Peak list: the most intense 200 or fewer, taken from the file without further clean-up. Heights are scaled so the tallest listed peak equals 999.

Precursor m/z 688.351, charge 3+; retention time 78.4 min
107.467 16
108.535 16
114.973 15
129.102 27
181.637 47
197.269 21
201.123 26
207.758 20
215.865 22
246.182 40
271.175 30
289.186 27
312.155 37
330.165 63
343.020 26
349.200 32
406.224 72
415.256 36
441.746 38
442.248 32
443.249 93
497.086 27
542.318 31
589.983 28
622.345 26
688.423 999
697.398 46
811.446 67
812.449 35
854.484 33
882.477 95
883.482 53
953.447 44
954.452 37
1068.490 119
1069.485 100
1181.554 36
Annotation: [(129.102, "y1-H2O"), (201.123, "y2-NH3"), (271.175, "y3-H2O"), (289.186, "y3"), (349.200, "b6++"), (406.224, "b7++"), (441.746, "b8++"), (442.248, "b8++ 13C"), (622.345, "y6"), (697.398, "b6"), (811.446, "b7"), (812.449, "b7 13C"), (854.484, "a8"), (882.477, "b8"), (883.482, "b8 13C"), (953.447, "y9"), (954.452, "y9 13C"), (1068.490, "y10"), (1069.485, "y10 13C"), (1181.554, "y11")]
Proposed peptide: LRADLQNAIDSEDYGLAAK [strong, 90%]
Mods: none; Theoretical neutral mass: 2062.0331 Da; Explained intensity: 39%; Cleavages seen: 7 of 18; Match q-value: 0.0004; Order not fixed by the main ion series: L1-Q6, S11-D13, Y14-L16, A17-K19

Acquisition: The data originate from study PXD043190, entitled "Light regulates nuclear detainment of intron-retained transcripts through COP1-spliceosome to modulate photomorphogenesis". Sample source (organism): Arabidopsis thaliana. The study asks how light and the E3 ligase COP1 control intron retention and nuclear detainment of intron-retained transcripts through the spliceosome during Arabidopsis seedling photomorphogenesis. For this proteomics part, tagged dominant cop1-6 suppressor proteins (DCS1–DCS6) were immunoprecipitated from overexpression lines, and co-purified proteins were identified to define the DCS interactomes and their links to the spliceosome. Experimental condition: genotype: DCS3 overexpression (HA tag); treatment: immunoprecipitation bait DCS3 (HA tag). Digest: trypsin. Instrument: Orbitrap Fusion (fragmentation by HCD).